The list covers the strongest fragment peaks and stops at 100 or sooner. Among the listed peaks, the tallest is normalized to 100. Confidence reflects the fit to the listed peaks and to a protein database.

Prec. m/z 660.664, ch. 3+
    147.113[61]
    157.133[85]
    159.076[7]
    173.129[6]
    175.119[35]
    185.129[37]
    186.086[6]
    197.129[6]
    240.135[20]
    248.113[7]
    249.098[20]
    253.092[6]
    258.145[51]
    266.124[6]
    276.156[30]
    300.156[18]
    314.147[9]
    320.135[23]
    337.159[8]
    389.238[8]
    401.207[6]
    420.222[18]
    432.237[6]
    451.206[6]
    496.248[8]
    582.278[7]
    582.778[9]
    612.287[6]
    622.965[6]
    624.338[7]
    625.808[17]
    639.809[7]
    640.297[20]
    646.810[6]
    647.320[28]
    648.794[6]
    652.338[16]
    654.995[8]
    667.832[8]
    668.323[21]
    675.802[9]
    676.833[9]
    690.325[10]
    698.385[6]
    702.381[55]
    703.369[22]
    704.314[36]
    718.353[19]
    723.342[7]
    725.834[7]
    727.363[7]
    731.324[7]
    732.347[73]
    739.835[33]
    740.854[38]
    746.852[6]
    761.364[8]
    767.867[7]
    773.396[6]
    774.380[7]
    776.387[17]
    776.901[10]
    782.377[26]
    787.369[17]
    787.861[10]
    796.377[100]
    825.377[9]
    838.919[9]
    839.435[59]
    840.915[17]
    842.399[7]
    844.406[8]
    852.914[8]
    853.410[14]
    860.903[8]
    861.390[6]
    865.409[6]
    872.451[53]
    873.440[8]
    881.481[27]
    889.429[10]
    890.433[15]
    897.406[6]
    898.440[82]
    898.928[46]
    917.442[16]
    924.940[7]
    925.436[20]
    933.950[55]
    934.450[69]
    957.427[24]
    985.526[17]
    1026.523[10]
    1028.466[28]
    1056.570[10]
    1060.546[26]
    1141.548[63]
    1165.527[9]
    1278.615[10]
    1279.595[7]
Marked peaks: 147.113 y1; 157.133 a2; 185.129 b2; 186.086 internal-GQ; 253.092 internal-DH; 258.145 y2-H2O; 276.156 y2; 300.156 b3; 314.147 internal-GQQ; 389.238 y3; 420.222 y7²⁺; 451.206 internal-HGQQ; 639.809 b11²⁺; 654.995 precursor-NH3³⁺; 668.323 b12²⁺; 698.385 b6; 702.381 y6; 723.342 b13-H2O²⁺; 732.347 b13²⁺; 776.387 y13²⁺; 787.369 b14-H2O²⁺; 787.861 b14-NH3²⁺; 796.377 b14²⁺; 839.435 y7; 840.915 y14²⁺; 844.406 b15-NH3²⁺; 852.914 b15²⁺; 853.410 b15²⁺ isotope; 889.429 y15-H2O²⁺; 898.440 y15²⁺; 917.442 b16²⁺; 924.940 y16-H2O²⁺; 925.436 y16-NH3²⁺; 933.950 y16²⁺; 934.450 y16²⁺ isotope; 1026.523 b9; 1141.548 b10; 1278.615 b11
Proposed peptide: LADELRAEQDHGQQIEK
Confidence: 0.99
Molecular formula: C82H134N26O31
Share of listed intensity explained: 56%
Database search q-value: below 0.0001
Residues the ladder does not order: L5-R6, A7-Q9

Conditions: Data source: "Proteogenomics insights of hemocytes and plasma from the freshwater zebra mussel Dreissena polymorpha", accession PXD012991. The sample material stems from Dreissena polymorpha. Proteins were digested with trypsin. Run on Q Exactive.